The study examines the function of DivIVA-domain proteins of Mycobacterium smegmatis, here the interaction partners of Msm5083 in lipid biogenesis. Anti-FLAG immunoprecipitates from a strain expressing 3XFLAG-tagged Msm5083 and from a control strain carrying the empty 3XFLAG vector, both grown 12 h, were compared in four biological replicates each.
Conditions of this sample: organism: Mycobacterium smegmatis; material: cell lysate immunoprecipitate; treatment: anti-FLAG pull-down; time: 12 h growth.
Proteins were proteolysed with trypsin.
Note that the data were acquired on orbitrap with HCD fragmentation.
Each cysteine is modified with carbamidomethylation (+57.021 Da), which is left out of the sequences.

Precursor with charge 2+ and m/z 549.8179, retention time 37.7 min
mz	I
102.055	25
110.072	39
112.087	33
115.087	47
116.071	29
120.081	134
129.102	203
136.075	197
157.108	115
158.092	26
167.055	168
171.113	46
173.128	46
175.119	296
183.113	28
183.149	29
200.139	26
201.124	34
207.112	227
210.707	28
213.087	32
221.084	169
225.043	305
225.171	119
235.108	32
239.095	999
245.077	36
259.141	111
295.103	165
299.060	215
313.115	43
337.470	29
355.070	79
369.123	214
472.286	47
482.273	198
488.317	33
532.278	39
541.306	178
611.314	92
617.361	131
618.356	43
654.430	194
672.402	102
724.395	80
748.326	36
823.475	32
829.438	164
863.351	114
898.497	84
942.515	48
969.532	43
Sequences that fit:
  RLPDELVTR, probability 99%
Modified residues: none
Chemical formula: C47H83N15O15
Error: +1.8 ppm
Matched intensity: 26%
Backbone bonds with an ion: 7 of 8
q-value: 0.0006
Precursor neutral mass: 1097.621 Da
What each peak is: Imm-E = 102.055; Imm-R-NH3 = 112.087; y1-H2O = 157.108; y1-NH3 = 158.092; y1 = 175.119; y2-NH3 = 259.141; b4 = 482.273; y4 = 488.317; p-NH3 2+ = 541.306; b5 = 611.314; y5 = 617.361; b6 = 724.395; b7 = 823.475; y7 = 829.438; y8 = 942.515